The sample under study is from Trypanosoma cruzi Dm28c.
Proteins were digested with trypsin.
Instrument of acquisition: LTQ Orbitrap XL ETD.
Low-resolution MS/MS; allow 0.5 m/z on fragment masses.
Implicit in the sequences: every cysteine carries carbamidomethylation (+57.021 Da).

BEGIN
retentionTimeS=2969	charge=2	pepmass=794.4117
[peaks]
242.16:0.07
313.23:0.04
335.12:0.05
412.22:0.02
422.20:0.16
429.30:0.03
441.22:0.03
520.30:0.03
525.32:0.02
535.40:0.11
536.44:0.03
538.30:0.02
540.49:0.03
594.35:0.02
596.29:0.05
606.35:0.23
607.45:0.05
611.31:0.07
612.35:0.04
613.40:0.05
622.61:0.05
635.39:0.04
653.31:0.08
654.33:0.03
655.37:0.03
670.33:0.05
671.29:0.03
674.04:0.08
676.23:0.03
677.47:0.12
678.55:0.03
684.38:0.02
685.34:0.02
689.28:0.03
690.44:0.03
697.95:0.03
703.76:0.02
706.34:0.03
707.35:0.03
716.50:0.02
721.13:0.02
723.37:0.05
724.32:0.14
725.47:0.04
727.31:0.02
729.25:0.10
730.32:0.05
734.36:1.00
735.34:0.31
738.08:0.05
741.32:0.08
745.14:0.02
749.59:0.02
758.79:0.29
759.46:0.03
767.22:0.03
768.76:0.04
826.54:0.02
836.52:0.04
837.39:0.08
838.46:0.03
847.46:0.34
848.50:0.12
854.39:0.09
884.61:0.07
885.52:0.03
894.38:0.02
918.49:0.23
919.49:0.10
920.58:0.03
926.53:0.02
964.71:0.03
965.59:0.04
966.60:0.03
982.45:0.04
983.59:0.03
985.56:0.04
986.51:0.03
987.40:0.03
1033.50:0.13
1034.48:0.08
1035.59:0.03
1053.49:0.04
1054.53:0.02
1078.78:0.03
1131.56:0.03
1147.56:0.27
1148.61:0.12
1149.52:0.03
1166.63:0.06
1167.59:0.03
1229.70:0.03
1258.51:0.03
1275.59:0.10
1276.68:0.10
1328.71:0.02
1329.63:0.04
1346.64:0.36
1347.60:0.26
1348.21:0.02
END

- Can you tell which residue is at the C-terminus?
  K, that is, lysine.

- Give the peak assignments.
  335.12: y3 +GMK | 422.20: y4 +S | 535.40: y5 +I | 606.35: y6 +A | 677.47: y7 +A | 734.36: y8 +G | 847.46: y9 +I | 918.49: y10 +A | 1033.50: y11 +D | 1147.56: y12 +N | 1275.59: y13 +Q | 1346.64: y14 +A | 674.04: y14²⁺ | 242.16: b2 +IQ | 313.23: b3 +A | 441.22: b4 +Q | 670.33: b6 +ND | 741.32: b7 +A | 854.39: b8 +I | 982.45: b10 +GA | 1053.49: b11 +A | 1166.63: b12 +I | 1328.71: y14-H2O | 1329.63: y14-NH3 | 538.30: b5-NH3 | 653.31: b6-NH3 | 723.37: b7-H2O | 724.32: b7-NH3 | 837.39: b8-NH3 | 894.38: b9-NH3 | 536.44: y5+i | 607.45: y6+i | 654.33: b6-NH3+i | 678.55: y7+i | 725.47: b7-NH3+i | 735.34: y8+i | 838.46: b8-NH3+i | 848.50: y9+i | 919.49: y10+i | 983.59: b10+i | 1034.48: y11+i | 1054.53: b11+i | 1167.59: b12+i | 1276.68: y13+i | 1347.60: y14+i

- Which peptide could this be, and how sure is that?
  IQAQNDAIGAAISGMK
Conf.: 0.99

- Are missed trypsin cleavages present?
  No site was missed.